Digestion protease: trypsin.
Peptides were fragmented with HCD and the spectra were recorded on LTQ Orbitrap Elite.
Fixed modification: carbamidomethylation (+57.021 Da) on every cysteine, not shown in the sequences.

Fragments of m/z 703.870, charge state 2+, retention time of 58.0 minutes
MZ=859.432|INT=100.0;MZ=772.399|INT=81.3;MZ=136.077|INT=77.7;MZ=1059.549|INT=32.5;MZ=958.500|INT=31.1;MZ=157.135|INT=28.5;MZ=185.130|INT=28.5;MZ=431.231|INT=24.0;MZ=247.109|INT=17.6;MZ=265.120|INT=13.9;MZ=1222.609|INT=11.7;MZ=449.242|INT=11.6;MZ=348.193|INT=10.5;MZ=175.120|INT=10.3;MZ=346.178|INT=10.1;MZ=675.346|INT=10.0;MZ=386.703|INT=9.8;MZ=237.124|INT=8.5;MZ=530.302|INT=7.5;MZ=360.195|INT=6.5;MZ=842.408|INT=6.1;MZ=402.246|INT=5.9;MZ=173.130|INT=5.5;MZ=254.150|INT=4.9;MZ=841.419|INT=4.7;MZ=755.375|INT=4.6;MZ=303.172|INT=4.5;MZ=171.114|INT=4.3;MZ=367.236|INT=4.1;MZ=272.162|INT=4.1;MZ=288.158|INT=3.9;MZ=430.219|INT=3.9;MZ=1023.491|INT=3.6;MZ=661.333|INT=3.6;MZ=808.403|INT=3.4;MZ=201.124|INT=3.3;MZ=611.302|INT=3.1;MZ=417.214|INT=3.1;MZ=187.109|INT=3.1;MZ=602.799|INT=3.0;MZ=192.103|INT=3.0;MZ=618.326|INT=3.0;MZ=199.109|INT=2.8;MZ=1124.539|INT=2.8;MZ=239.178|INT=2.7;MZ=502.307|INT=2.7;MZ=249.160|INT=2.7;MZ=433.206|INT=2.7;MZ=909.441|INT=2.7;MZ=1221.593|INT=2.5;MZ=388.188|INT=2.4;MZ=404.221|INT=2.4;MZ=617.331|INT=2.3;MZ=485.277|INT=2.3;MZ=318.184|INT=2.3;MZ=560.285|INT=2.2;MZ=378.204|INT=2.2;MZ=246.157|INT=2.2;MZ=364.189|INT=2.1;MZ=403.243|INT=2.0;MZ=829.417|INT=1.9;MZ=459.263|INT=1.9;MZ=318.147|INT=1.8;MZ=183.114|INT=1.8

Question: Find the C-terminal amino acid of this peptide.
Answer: R (arginine).

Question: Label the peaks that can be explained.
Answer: y1 at 175.120, y3 at 402.246, y5 at 618.326, y6 at 675.346, y7 at 772.399, y7^2 at 386.703, y8 at 859.432, y8^2 at 430.219, y9 at 958.500, y10 at 1059.549, y11 at 1222.609, b2 at 185.130, b3 at 348.193, b4 at 449.242, y7-17 at 755.375, y8-18 at 841.419, y8-17 at 842.408, y11-18^2 at 602.799, b4-18 at 431.231, b5-18 at 530.302, b6-18 at 617.331, a2 at 157.135, int(TV-28) at 173.130, int(TV-18) at 183.114, int(VS) at 187.109, int(TV) at 201.124, int(YT-28) at 237.124, int(YT-18) at 247.109, int(YT) at 265.120, int(TVS) at 288.158, int(YTV-18) at 346.178, int(LYT-18) at 360.195, int(YTV) at 364.189, int(LYT) at 378.204, immonium Y at 136.077

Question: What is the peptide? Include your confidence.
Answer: ALYTVSPGSEQVR
ID confidence: firm
Probably co-isolated: ALPTNTFTGQEAR, charge 2, m/z 703.36; its peaks: y2 at 246.157, y5 at 560.285, y6 at 661.333, y7 at 808.403, y8 at 909.441, y9 at 1023.491, y10 at 1124.539, y11 at 1221.593